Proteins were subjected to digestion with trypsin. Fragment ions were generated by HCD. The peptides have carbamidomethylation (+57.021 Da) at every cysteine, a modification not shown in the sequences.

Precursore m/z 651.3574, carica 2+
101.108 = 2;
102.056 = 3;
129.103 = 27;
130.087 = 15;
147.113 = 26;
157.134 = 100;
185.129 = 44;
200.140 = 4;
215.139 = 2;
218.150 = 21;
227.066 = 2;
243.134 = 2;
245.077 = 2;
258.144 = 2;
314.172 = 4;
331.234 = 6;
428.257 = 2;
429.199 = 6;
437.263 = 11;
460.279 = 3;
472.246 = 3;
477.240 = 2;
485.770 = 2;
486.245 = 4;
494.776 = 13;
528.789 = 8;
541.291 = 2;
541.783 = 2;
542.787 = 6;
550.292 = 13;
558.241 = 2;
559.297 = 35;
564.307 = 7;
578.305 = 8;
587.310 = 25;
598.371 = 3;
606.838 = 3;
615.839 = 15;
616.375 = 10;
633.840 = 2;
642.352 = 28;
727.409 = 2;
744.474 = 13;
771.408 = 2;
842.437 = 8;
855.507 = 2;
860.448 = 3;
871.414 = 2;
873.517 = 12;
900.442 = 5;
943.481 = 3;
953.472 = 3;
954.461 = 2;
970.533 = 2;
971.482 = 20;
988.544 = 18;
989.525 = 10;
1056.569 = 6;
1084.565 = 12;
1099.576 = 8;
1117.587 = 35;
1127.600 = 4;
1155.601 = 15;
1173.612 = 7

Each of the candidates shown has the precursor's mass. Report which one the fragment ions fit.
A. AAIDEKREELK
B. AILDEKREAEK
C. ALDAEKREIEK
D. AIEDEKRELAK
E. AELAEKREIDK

D, namely AIEDEKRELAK.

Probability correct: 99%
Explained peaks: 157.134 (a2), 185.129 (b2), 1117.587 (y9), 559.297 (y9++), 642.352 (prec-H2O++), 129.103 (y1-H2O), 147.113 (y1), 218.150 (y2), 971.482 (b8), 988.544 (y8), 615.839 (y10++), 1155.601 (b10), 130.087 (y1-NH3), 744.474 (y6), 550.292 (y9-H2O++), 494.776 (y8++), 1084.565 (b9), 873.517 (y7), 437.263 (y7++), 616.375 (y5), 1099.576 (y9-H2O), 578.305 (b10++), 842.437 (b7), 331.234 (y3), 1056.569 (a9), 429.199 (b4), 542.787 (b9++), 1127.600 (a10), 486.245 (b8++), 200.140 (y2-H2O), 314.172 (b3), 598.371 (y5-H2O), 460.279 (y4), 102.056 (immonium E), 606.838 (y10-H2O++), 943.481 (a8), 953.472 (b8-H2O), 970.533 (y8-H2O), 428.257 (y7-H2O++), 245.077 (int ED), 243.134 (int IE), 101.108 (immonium K), 855.507 (y7-H2O), 477.240 (b8-H2O++), 954.461 (b8-NH3), 558.241 (b5), 485.770 (y8-H2O++), 258.144 (int EK), 227.066 (int ED-H2O), 215.139 (int IE-CO)